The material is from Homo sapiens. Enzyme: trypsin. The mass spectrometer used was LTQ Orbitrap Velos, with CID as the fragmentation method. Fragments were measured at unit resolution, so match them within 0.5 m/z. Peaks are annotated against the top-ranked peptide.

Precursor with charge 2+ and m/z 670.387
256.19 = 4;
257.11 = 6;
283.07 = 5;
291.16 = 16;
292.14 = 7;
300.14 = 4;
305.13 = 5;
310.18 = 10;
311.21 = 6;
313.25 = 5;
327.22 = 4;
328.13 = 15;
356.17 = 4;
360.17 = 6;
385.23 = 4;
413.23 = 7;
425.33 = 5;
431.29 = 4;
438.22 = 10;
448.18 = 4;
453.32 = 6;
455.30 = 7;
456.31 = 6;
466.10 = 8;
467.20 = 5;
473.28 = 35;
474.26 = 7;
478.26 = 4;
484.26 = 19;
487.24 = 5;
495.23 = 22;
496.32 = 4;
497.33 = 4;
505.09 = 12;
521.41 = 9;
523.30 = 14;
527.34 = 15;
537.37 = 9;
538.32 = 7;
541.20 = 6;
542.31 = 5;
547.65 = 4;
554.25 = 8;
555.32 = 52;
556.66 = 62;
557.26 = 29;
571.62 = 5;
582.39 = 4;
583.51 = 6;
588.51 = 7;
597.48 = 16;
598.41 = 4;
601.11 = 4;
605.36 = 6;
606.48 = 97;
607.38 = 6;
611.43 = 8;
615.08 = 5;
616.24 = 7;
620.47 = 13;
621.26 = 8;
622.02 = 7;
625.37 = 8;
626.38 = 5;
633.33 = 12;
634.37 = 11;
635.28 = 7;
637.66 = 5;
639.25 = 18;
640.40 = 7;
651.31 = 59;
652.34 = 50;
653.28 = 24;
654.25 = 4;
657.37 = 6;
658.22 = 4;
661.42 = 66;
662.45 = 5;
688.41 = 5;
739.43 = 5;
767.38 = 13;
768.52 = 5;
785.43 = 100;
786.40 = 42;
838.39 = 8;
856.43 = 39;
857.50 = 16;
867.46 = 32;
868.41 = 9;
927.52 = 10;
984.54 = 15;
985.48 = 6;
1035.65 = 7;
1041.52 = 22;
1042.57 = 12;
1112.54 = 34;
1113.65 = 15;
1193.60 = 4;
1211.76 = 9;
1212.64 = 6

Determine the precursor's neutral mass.
1338.759 Da, found by subtracting 1.00728 from the m/z and multiplying the difference by 2.

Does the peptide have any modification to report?
None.

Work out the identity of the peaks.
y3 305.13, a4 328.13, b4 356.17, a5 385.23, b5 413.23, y5 473.28, y5 isotope 474.26, b6 484.26, y12++ 521.41, a7 527.34, b7-H2O 537.37, b7 555.32, y13++ 556.66, b14++ or y14-H2O++ 597.48, y14++ 606.48, precursor-H2O++ 661.42, y7 688.41, b9 739.43, y8-H2O 767.38, y8-H2O isotope 768.52, y8 785.43, y8 isotope 786.40, y9-H2O 838.39, y9 856.43, y9 isotope 857.50, b10 867.46, b10 isotope 868.41, y10 927.52, y11 984.54, y11 isotope 985.48, b12 1035.65, y12 1041.52, y12 isotope 1042.57, y13 1112.54, y13 isotope 1113.65, y14 1211.76, y14 isotope 1212.64

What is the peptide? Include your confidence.
KVAGGAAPSKPASAK, very high

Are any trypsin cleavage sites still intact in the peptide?
The missed-cleavage count is 1, with no cut after K1.

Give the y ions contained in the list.
y3, y5, y7, y8, y9, y10, y11, y12, y13 and y14.

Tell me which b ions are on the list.
b4, b5, b6, b7, b9, b10 and b12.